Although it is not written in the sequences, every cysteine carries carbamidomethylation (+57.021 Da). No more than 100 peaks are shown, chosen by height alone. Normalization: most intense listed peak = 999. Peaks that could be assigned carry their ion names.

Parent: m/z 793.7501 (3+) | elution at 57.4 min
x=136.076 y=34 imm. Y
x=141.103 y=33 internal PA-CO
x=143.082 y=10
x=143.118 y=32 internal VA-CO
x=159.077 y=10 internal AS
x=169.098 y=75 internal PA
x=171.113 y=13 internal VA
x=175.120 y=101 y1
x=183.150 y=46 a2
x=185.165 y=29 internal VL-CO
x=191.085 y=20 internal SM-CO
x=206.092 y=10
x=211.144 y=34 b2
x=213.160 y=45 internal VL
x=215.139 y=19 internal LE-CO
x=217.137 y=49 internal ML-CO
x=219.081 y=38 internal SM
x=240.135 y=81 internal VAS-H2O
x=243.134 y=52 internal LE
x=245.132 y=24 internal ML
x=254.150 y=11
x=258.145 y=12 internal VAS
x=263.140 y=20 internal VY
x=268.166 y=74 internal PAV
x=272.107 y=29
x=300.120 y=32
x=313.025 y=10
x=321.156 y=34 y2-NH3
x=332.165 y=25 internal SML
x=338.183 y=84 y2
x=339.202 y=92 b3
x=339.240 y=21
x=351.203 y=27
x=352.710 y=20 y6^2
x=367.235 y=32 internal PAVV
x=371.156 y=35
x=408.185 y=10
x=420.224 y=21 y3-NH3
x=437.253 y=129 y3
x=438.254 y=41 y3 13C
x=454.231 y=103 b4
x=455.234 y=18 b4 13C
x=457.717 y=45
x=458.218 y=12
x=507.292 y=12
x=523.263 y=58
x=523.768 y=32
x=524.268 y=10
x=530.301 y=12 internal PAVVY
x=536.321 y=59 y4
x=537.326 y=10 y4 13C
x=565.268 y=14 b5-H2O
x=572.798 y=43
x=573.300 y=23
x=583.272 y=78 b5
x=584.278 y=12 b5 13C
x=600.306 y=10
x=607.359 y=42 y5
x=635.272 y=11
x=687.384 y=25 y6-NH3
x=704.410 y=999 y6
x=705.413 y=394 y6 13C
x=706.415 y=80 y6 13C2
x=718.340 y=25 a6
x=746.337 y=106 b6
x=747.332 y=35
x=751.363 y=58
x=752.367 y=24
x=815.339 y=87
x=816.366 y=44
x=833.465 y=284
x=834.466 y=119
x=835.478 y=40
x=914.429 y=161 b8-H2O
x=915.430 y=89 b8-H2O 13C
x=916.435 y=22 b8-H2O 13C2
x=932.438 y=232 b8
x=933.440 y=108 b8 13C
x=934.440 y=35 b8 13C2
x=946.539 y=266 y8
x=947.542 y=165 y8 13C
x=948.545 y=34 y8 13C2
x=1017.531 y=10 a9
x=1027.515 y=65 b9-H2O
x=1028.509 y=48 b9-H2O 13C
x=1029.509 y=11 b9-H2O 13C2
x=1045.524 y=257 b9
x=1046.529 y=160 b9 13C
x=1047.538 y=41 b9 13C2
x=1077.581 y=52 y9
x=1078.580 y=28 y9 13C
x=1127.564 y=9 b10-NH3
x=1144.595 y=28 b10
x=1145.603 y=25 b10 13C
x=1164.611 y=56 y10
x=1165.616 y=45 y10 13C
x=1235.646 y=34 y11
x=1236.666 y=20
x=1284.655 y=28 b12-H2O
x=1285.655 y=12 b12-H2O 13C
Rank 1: PLQDEYSVLVASMLEPAVVYR
Probability correct: 99%
Modifications: none
Molecular formula: C108H171N25O33S
Theoretical neutral mass: 2378.2192 Da
Matched intensity: 82%
Bond coverage: 17 of 20
Protein match: KICSTOR complex protein kaptin (KPTN, Q9Y664)
Residues: 268-288
Stretches of unproven order: P1-L2, S7-V8, L14-E15

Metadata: Taxon: Homo sapiens. The digest was prepared with trypsin. Fragmentation | HCD.